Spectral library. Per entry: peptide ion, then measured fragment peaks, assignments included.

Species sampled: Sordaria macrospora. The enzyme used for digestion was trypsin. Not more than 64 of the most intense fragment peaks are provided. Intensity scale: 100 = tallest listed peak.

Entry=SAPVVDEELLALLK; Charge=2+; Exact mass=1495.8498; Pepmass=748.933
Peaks
120.081 : 2,
126.468 : 1,
129.102 : 5 y1-H2O,
130.086 : 3 y1-NH3,
136.076 : 2,
147.113 : 9 y1,
159.077 : 4 b2,
159.091 : 1,
169.133 : 65 internal PV-CO,
197.128 : 60 internal PV,
242.186 : 1 y2-H2O,
256.128 : 14 b3,
260.197 : 10 y2,
261.155 : 13,
268.201 : 2,
296.197 : 11 internal PVV,
301.842 : 2,
327.203 : 5 a4,
337.187 : 4 b4-H2O,
344.149 : 1,
355.198 : 7 b4,
373.280 : 8 y3,
374.120 : 2 internal DEE,
411.223 : 10 internal PVVD,
436.256 : 1 b5-H2O,
444.317 : 12 y4,
487.202 : 2 internal DEEL,
540.261 : 2,
556.293 : 2,
557.403 : 9 y5,
586.280 : 1,
600.287 : 2,
627.285 : 1,
669.303 : 3,
669.900 : 18 y12^2+,
670.486 : 6 y6,
671.325 : 11,
699.355 : 3,
705.963 : 1,
770.385 : 10,
782.393 : 5,
784.406 : 8,
799.526 : 9 y7,
883.472 : 7,
895.472 : 6,
897.474 : 2,
910.559 : 2 y8-H2O,
928.575 : 16 y8,
966.511 : 10,
1043.598 : 49 y9,
1067.487 : 2,
1079.597 : 2,
1124.644 : 2 y10-H2O,
1142.669 : 100 y10,
1143.658 : 2,
1241.735 : 15 y11,
1338.777 : 6 y12
Conf.: 0.99

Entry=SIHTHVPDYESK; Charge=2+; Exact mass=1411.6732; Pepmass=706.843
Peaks
110.071 : 48 H immonium,
126.452 : 5,
129.102 : 97 y1-H2O,
130.087 : 17 y1-NH3,
136.076 : 12 Y immonium,
147.113 : 28 y1,
173.128 : 15 a2,
183.113 : 6 b2-H2O,
196.746 : 7,
198.124 : 5,
213.087 : 4 internal PD,
216.134 : 15 y2-H2O,
228.134 : 17,
230.149 : 14,
234.145 : 67 y2,
237.135 : 4 internal HV,
239.113 : 26 internal HT,
244.092 : 6,
254.150 : 5,
293.114 : 5 internal YE,
294.147 : 33,
299.170 : 5,
315.129 : 5,
320.173 : 24 b3-H2O,
325.185 : 6,
338.182 : 46 b3,
345.179 : 12 y3-H2O,
363.189 : 4 y3,
369.172 : 5,
416.216 : 4,
421.218 : 5 b4-H2O,
439.232 : 19 b4,
475.241 : 12 internal HTHV,
505.183 : 6,
526.252 : 38 y4,
530.285 : 5,
548.292 : 10 a5,
558.277 : 18 b5-H2O,
576.289 : 28 b5,
592.223 : 5 internal PDYES,
597.780 : 14 y10-H2O^2+,
606.785 : 15 y10^2+,
641.276 : 4 y5,
647.357 : 16,
657.340 : 13 b6-H2O,
674.831 : 22,
675.359 : 55 b6,
697.837 : 4 precursor-H2O^2+,
738.330 : 100 y6,
773.375 : 5,
804.384 : 6,
837.398 : 30 y7,
843.387 : 5,
869.428 : 5 b8-H2O,
887.434 : 13 b8,
974.460 : 37 y8,
1073.495 : 14,
1075.510 : 32 y9,
1119.510 : 22,
1137.478 : 13,
1161.539 : 7 b10-H2O,
1179.541 : 5 b10,
1212.544 : 5,
1220.563 : 17
Conf.: 0.99